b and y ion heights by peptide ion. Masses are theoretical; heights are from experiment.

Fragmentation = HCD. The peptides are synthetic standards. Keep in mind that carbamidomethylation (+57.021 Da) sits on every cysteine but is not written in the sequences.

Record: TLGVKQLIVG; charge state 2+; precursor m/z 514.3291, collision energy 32
740.466=999 <b7>
175.108=739 <y2>
853.551=609 <b8>
627.382=330 <b6>
215.139=270 <b2>
813.519=160 <y8>
272.160=140 <b3>
371.229=100 <b4>
499.324=70 <b5>
370.737=50 <b7^2>
657.429=50 <y6>
314.195=30 <b6^2>

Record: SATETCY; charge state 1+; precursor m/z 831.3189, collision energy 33
342.112=999 <y2>
260.124=330 <b3>
443.159=330 <y3>
389.167=190 <b4>
490.214=180 <b5>
159.076=140 <b2>

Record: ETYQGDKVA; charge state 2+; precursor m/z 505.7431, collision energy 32
489.267=999 <y5>
780.389=500 <y7>
617.325=370 <y6>
231.098=310 <b2>
317.218=220 <y3>
189.123=180 <y2>
390.698=130 <y7^2>
881.436=90 <y8>
432.245=80 <y4>
822.363=80 <b7>
522.219=50 <b4>
921.431=50 <b8>
694.268=40 <b6>
309.166=30 <y6^2>

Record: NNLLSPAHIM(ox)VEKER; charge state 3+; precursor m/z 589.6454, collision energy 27
713.380=999 <y12^2>
656.838=909 <y11^2>
769.922=450 <y13^2>
613.322=420 <y10^2>
229.093=400 <b2>
342.177=290 <b3>
529.277=50 <y8^2>
455.261=30 <b4>
175.119=20 <y1>
564.795=20 <y9^2>
807.403=20 <y6>
826.943=20 <y14^2>
920.487=20 <y7>
432.257=10 <y3>
460.747=10 <y7^2>
561.299=10 <y4>

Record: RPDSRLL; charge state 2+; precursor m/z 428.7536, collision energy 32
488.319=999 <y4>
700.399=639 <y6>
369.188=589 <b3>
306.664=360 <b5^2>
603.346=210 <y5>
132.102=160 <y1>
254.161=140 <b2>
350.703=140 <y6^2>
456.220=110 <b4>
245.186=80 <y2>
363.206=70 <b6^2>

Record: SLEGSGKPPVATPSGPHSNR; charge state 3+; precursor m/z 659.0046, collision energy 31
659.336=999 <b7>
658.839=619 <y13^2>
851.412=290 <y8>
426.210=220 <y8^2>
201.123=170 <b2>
887.945=140 <y18^2>
823.424=110 <y17^2>
1316.671=80 <y13>
610.306=70 <y5>
754.359=60 <y7>
952.460=60 <y9>
1023.497=60 <y10>
667.327=50 <y6>
1124.595=50 <b12>
175.119=40 <y1>
330.166=40 <b3>
334.167=40 <y6^2>
476.733=40 <y9^2>
751.397=30 <y15^2>
1219.618=30 <y12>
305.656=20 <y5^2>
376.194=20 <y3>
377.683=20 <y7^2>
387.187=20 <b4>
427.224=20 <b9^2>
794.913=20 <y16^2>
756.389=10 <b8>

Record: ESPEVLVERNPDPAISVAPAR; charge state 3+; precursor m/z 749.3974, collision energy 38
881.520=999 <y9>
600.346=410 <y6>
713.430=200 <y7>
852.973=190 <y16^2>
175.119=180 <y1>
414.246=160 <y4>
343.209=130 <y3>
796.431=130 <y15^2>
902.507=130 <y17^2>
513.314=120 <y5>
784.468=110 <y8>
1093.600=80 <y11>
682.376=70 <y13^2>
746.897=70 <y14^2>
314.135=60 <b3>
967.029=50 <y18^2>
1015.555=40 <y19^2>
1207.643=40 <y12>
443.177=30 <b4>
542.246=30 <b5>
996.547=30 <y10>
1365.664=30 <b12>
217.082=20 <b2>
441.264=20 <y9^2>
1039.542=10 <b9>

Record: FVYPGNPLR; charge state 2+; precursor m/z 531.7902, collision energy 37
653.373=999 <y6>
816.436=430 <y7>
327.190=330 <y6^2>
247.144=260 <b2>
556.320=220 <y5>
385.256=90 <y3>
175.119=70 <y1>
499.299=50 <y4>
408.722=40 <y7^2>
915.505=30 <y8>